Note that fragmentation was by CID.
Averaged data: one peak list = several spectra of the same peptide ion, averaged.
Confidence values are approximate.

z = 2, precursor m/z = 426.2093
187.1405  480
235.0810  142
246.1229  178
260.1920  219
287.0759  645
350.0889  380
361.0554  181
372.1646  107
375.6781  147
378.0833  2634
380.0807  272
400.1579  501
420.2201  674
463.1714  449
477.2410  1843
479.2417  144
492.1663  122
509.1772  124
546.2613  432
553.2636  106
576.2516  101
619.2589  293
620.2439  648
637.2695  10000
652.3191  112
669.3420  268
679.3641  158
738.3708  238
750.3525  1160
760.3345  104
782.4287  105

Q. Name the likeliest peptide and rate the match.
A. TIC[+57.0215]GC[+57.0215]LK [0.99]

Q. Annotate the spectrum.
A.
187.1405: a2
260.1920: y2
375.6781: y6 2+
378.0833: internal-C[+57.0215]GC[+57.0215]
420.2201: y3
477.2410: y4
620.2439: y5-NH3
637.2695: y5
750.3525: y6

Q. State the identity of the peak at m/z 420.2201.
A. mz=420.2201; ion=y3; description=the last 3 residues (CLK), charge 1+